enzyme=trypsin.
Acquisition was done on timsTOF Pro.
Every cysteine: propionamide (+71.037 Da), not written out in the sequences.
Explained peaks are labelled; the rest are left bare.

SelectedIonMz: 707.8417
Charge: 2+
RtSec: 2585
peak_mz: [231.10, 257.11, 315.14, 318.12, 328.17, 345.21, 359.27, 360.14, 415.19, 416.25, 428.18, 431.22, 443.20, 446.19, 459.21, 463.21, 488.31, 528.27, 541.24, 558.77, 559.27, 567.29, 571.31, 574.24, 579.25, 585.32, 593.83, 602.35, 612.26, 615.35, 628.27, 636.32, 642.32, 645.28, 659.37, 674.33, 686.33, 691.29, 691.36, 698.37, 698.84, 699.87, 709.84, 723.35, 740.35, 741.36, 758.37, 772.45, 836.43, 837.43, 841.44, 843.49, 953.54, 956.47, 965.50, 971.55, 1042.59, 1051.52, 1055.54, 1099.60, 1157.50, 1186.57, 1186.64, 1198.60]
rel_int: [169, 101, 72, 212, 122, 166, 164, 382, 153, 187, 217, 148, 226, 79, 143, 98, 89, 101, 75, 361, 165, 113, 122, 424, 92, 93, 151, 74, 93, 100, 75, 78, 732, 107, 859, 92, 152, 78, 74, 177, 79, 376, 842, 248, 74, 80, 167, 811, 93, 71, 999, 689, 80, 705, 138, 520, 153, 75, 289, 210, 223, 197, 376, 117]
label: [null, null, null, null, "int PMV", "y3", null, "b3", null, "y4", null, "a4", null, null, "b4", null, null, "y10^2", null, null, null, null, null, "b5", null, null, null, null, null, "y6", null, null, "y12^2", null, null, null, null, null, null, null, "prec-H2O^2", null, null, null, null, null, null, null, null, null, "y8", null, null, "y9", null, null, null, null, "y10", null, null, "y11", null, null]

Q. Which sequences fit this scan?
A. MPMVDPEAQAPTK
Match confidence: confident, 99%

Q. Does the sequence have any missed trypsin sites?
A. Missed sites: 0.

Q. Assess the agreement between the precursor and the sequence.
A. Against the calculated m/z of 707.8389, the error is +4.0 ppm.

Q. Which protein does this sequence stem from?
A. Muscarinic acetylcholine receptor M1 (CHRM1, P11229), residues 304 to 316.

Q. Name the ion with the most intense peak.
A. m/z 841.44 is due to y8, that is, the last 8 residues (PEAQAPTK), charge 1+.